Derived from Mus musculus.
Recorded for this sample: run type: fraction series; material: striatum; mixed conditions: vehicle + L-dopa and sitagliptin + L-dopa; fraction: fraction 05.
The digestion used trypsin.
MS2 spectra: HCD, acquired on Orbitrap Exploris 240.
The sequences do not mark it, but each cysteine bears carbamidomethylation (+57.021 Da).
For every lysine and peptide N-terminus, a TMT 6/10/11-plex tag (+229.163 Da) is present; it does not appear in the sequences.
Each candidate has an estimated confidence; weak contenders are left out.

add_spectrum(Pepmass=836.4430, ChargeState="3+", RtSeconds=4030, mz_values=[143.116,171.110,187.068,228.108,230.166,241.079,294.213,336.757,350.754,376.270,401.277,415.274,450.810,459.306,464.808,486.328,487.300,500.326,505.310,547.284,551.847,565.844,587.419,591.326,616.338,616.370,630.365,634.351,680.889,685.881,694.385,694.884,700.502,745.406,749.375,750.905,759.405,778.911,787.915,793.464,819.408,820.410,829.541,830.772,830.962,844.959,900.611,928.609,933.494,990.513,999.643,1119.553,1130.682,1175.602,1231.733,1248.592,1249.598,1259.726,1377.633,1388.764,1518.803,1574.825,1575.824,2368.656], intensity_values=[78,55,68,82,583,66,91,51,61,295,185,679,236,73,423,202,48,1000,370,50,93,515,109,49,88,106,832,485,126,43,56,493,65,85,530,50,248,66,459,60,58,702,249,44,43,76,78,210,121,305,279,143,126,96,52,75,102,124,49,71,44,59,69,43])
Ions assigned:
mz,ion
376.270,y1 +K
505.310,y2 +E
634.351,y3 +E
749.375,y4 +D
820.410,y5 +A
933.494,y6 +L
990.513,y7 +G
1119.553,y8 +E
1248.592,y9 +E
1377.633,y10 +E
587.419,b1 +K
294.213,b1++
700.502,b2 +L
350.754,b2++
829.541,b3 +E
415.274,b3++
928.609,b4 +V
464.808,b4++
999.643,b5 +A
500.326,b5++
1130.682,b6 +M
565.844,b6++
1259.726,b7 +E
630.365,b7++
1388.764,b8 +E
694.884,b8++
759.405,b9++ +E
1574.825,b10 +G
787.915,b10++
487.300,y2-H2O
616.338,y3-H2O
685.881,b8-H2O++
778.911,b10-H2O++
900.611,a4
1231.733,a7
830.772,parent-NH3+++
143.116,int VA-CO
171.110,int VA
187.068,int EG
230.166,whole tag
1249.598,y9 isotope
1575.824,b10 isotope
Putative peptide: KLEVAMEEEGLADEEK
ID confidence: 99%
Other contenders: nothing close
Mods: only the fixed ones; Calculated mass: 2506.3445 Da; From protein: Serine/threonine-protein kinase 38-like (Stk38l, Q7TSE6); Measured neutral mass: 2506.307 Da; Order taken from the database: none